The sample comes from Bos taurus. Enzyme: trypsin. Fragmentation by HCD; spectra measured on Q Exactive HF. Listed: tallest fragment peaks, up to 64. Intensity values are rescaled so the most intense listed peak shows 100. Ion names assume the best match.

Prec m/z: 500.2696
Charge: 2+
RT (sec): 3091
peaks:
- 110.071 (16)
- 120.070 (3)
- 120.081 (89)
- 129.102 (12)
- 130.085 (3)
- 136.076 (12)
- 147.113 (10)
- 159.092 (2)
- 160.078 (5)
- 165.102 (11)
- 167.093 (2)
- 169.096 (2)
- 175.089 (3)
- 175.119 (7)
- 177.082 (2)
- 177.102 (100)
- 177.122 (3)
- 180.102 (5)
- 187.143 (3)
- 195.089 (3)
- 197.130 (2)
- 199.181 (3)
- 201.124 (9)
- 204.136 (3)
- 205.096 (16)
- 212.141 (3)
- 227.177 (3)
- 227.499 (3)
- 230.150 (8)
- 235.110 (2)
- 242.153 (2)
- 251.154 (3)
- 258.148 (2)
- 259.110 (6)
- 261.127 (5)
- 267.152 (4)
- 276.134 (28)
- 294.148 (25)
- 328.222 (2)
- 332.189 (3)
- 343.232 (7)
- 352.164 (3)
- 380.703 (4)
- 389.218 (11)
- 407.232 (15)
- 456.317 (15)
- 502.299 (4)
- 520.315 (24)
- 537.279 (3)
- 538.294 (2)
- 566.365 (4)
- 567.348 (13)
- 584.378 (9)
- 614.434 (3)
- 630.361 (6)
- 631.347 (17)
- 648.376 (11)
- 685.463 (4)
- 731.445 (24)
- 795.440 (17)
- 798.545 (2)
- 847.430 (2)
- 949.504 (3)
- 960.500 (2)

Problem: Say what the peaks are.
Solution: {"y1 +K": 147.113, "y2 +M[Oxidation]": 294.148, "y3 +L": 407.232, "y4 +L": 520.315, "y5 +Q": 648.376, "y6 +F": 795.440, "b2 +GF": 205.096, "b3 +F": 352.164, "y1-H2O": 129.102, "y1-NH3": 130.085, "y2-CH4SO": 230.150, "y3-CH4SO": 343.232, "y4-CH4SO": 456.317, "y5-CH4SO": 584.378, "y5-NH3": 631.347, "y6-CH4SO": 731.445, "a2": 177.102, "int. LL-CO": 199.181, "int. LL": 227.177, "int. LM[Oxidation]": 261.127, "int. FQ": 276.134, "int. FQL": 389.218, "int. FQLL": 502.299, "immonium F": 120.081}

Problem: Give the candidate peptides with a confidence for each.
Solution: GFFQLLM[Oxidation]K
Estimated probability: 99%